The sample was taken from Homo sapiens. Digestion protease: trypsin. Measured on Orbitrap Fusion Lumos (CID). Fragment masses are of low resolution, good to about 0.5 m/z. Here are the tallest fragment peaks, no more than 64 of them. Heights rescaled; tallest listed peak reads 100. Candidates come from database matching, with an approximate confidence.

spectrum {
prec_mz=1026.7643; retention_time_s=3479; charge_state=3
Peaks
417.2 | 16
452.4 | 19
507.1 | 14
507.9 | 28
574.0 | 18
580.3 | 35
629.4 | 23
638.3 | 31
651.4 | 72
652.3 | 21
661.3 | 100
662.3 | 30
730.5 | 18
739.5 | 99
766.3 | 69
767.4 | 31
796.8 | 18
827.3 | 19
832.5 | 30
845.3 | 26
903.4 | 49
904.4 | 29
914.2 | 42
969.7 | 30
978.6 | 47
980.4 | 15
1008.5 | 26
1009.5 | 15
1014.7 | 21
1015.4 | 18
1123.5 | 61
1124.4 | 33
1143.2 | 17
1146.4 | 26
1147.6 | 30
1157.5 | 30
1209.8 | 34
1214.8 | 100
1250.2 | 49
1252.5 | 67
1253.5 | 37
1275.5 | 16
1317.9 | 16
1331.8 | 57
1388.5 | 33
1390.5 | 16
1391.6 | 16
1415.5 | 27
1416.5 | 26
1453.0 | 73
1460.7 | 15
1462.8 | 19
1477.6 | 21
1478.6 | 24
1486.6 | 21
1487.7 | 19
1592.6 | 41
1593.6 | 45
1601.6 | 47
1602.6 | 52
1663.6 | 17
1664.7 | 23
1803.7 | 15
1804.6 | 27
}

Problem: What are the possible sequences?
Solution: [+229.1629]-EGMNPSYDEYADSDEDQHDAYLER
ID confidence: 99%

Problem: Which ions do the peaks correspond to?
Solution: 417.2 (y3); 452.4 (y7^2+); 574.0 (y9^2+); 580.3 (y4); 638.3 (y10^2+); 651.4 (y5); 652.3 (y5 isotope); 661.3 (b4); 662.3 (b4 isotope); 730.5 (y12-18^2+); 739.5 (y12^2+); 766.3 (y6); 767.4 (y6 isotope); 796.8 (y13^2+); 827.3 (b6-18); 832.5 (y14^2+); 845.3 (b6); 903.4 (y7); 904.4 (y7 isotope); 914.2 (y15^2+); 978.6 (y16^2+); 1008.5 (b7); 1009.5 (b7 isotope); 1015.4 (b16-18^2+); 1123.5 (b8); 1124.4 (b8 isotope); 1146.4 (y9); 1209.8 (y20^2+); 1214.8 (b19^2+); 1250.2 (b20^2+); 1252.5 (b9); 1253.5 (b9 isotope); 1275.5 (y10); 1331.8 (b21^2+ or y22^2+); 1388.5 (b22^2+); 1390.5 (y11); 1391.6 (y11 isotope); 1415.5 (b10); 1416.5 (b10 isotope); 1453.0 (b23^2+); 1477.6 (y12); 1478.6 (y12 isotope); 1486.6 (b11); 1487.7 (b11 isotope); 1592.6 (y13); 1593.6 (y13 isotope); 1601.6 (b12); 1602.6 (b12 isotope); 1663.6 (y14); 1803.7 (b14)